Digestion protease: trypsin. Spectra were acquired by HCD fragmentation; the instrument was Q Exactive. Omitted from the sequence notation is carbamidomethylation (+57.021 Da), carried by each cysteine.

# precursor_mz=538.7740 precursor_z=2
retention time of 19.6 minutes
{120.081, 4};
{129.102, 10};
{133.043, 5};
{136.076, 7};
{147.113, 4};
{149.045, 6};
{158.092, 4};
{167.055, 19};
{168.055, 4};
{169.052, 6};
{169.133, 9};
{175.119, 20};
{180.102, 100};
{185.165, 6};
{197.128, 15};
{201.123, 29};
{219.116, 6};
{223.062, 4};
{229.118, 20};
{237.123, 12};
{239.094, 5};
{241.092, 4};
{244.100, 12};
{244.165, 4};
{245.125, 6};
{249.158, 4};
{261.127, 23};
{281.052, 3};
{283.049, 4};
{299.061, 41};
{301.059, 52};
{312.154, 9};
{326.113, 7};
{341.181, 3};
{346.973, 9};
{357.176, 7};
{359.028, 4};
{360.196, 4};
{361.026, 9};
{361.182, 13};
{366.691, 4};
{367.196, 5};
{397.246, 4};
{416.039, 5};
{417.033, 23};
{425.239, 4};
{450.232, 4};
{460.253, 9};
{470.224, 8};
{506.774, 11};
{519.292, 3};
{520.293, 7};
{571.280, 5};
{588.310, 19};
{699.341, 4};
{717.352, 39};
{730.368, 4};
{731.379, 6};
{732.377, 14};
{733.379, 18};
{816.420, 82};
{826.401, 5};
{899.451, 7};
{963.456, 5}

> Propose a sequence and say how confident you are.
LM(ox)VEQVGER
Match confidence: secure, 99%

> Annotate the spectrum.
y7 = 816.420; y6 = 717.352; b2 = 261.127; y1 = 175.119; y5 = 588.310; b2-CH4SO = 197.128; y3 = 361.182; prec-CH4SO++ = 506.774; y4 = 460.253; y8-CH4SO = 899.451; internal-VEQ = 357.176; y5-NH3 = 571.280; y8 = 963.456; b4-CH4SO = 425.239; b6-NH3 = 699.341; b3 = 360.196; y1-NH3 = 158.092